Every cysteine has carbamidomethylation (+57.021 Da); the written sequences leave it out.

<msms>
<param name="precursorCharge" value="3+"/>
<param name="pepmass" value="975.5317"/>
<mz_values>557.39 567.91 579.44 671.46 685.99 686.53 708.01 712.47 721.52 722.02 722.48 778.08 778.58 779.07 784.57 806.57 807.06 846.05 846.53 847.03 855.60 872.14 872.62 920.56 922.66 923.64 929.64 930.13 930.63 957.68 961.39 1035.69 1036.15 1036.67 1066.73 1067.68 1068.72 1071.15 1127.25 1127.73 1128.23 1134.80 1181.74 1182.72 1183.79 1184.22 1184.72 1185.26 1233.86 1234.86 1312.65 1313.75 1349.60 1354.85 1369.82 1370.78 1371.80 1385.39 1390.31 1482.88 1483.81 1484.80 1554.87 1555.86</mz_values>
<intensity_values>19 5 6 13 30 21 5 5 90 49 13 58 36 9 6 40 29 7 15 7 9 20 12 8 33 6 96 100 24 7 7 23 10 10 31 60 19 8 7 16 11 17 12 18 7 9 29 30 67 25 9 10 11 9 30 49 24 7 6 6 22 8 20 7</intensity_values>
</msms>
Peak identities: 557.39 [y(5)]; 567.91 [b(10)++]; 579.44 [b(5)]; 671.46 [y(6)]; 685.99 [y(13)++ or b(12)++]; 712.47 [b(13)-H2O++]; 721.52 [b(13)++]; 778.08 [y(15)++ or b(14)++]; 784.57 [y(7)]; 806.57 [b(15)++]; 846.53 [y(16)++]; 855.60 [y(8)]; 872.14 [b(16)++]; 920.56 [b(17)-H2O++]; 922.66 [b(8)]; 923.64 [b(8) 13C]; 929.64 [b(17)++]; 1035.69 [b(9)]; 1067.68 [y(10)]; 1068.72 [y(10) 13C]; 1071.15 [b(20)++]; 1127.73 [b(21)++]; 1134.80 [b(10)]; 1182.72 [y(11)]; 1183.79 [y(11) 13C]; 1184.72 [b(22)++]; 1233.86 [b(11)]; 1234.86 [b(11) 13C]; 1313.75 [y(12)]; 1370.78 [y(13)]; 1371.80 [y(13) 13C]; 1483.81 [y(14)]; 1484.80 [y(14) 13C]; 1554.87 [y(15)]; 1555.86 [y(15) 13C]
Ranking:
1) RPIVIPMDIVVHAIGMDPN[+0.9840]ALNPEIAK	high, 85%
2) something else	very low, 15%
Modified residues: deamidation on N19 | Chemical formula: C131H218N34O37S2 | Calculated monoisotopic mass: 2923.5664 Da | Explained intensity: 63% | Backbone bonds with an ion: 15 of 26 | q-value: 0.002 | Order not shown by the fragments: R1-I5, P6-D8, P18-N19, P23-K27

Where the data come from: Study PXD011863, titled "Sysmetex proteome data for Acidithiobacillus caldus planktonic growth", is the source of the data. The sample comes from Acidithiobacillus caldus. Part of a biomining project studying planktonic and mineral-attached (biofilm) cells of acidophilic bacteria during chalcopyrite bioleaching, alone or in combinations and inoculation orders. This dataset holds proteomes of planktonic Acidithiobacillus caldus cells. Sample details: material: planktonic cells. Digestion was done with trypsin. Data acquired on LTQ Orbitrap Elite. The fragment scans are low resolution (about ±0.5 m/z).